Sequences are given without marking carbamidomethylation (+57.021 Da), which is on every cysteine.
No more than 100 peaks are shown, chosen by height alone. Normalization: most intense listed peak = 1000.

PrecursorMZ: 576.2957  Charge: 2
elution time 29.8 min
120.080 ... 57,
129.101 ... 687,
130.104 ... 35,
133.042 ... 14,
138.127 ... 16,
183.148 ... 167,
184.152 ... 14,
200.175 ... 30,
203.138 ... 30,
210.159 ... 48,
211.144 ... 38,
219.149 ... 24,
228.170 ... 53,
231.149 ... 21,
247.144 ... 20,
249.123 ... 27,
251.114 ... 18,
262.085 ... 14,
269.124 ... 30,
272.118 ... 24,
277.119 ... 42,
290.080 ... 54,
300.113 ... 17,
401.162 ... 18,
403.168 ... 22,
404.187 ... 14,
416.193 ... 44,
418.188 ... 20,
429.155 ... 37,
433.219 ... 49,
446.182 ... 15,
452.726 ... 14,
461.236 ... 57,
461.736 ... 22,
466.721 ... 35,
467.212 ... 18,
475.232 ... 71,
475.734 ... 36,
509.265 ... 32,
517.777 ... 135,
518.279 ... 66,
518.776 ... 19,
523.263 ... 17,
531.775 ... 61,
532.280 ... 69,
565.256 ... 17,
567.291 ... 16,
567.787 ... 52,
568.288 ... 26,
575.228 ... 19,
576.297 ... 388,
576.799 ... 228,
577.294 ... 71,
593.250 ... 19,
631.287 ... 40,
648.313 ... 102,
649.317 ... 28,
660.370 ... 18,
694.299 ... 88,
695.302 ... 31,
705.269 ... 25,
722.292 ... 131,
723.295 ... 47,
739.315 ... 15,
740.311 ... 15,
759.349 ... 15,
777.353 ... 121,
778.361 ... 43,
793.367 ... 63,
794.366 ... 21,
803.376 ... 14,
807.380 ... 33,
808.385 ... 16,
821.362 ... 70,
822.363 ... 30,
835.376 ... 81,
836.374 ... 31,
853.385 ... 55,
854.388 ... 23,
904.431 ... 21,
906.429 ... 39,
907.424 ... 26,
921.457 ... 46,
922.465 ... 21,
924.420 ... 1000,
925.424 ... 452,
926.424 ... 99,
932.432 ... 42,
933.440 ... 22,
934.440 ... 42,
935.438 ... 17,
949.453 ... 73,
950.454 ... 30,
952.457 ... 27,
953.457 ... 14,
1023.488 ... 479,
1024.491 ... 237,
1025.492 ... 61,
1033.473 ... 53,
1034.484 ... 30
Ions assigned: 203.138 -> y_2; 648.313 -> y_5; 777.353 -> y_6; 924.420 -> y_7; 1023.488 -> y_8; 228.170 -> b_2; 949.453 -> b_7; 475.232 -> b_7^2; 531.775 -> b_8^2; 631.287 -> y_5-17; 759.349 -> y_6-18; 210.159 -> b_2-18; 211.144 -> b_2-17; 803.376 -> b_6-17; 932.432 -> b_7-17; 466.721 -> b_7-17^2; 523.263 -> b_8-17^2; 200.175 -> a_2; 921.457 -> a_7; 567.291 -> precursor-18^2; 567.787 -> precursor-17^2; 576.297 -> precursor^2; 219.149 -> internal VF-28; 247.144 -> internal VF; 249.123 -> internal FE-28; 262.085 -> internal CE-28; 277.119 -> internal FE; 290.080 -> internal CE; 433.219 -> internal FER; 446.182 -> internal ERC; 593.250 -> internal FERC; 120.080 -> Imm-F; 133.042 -> Imm-C(cam); 475.734 -> b_7^2 M+1; 532.280 -> b_8^2 M+1; 568.288 -> precursor-17^2 M+1; 576.799 -> precursor^2 M+1; 649.317 -> y_5 M+1; 778.361 -> y_6 M+1; 922.465 -> a_7 M+1; 925.424 -> y_7 M+1; 926.424 -> y_7 M+2; 933.440 -> b_7-17 M+1; 950.454 -> b_7 M+1; 1024.491 -> y_8 M+1; 1025.492 -> y_8 M+2
Leading candidate: KVFERCELA
ID confidence: 0.99
PTMs: only the fixed ones | Elemental formula: C50H82N14O15S | Monoisotopic mass: 1150.5805 Da | Precursor mass error: -3.2 ppm | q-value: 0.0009 | Protein match: Lysozyme C (LYZ, P61626) | Position in protein: 19-27 | Organism: Homo sapiens | Observed mass: 1150.577 Da | Order taken from the database: R5-E7

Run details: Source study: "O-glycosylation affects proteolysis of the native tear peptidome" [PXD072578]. Source organism: Homo sapiens. Endogenous (native) tear fluid peptides were profiled to characterise circulating O-glycopeptides and how O-glycan proximity affects proteolytic cleavage. Tear fluid from two individual donors and one pooled sample was analysed label-free without enzymatic digestion. Recorded for this sample: material: tear fluid; extract: endogenous peptides (10 kDa filtrate). There was no protease digestion in this experiment. Tandem mass spectra were obtained on Orbitrap Eclipse by means of HCD fragmentation.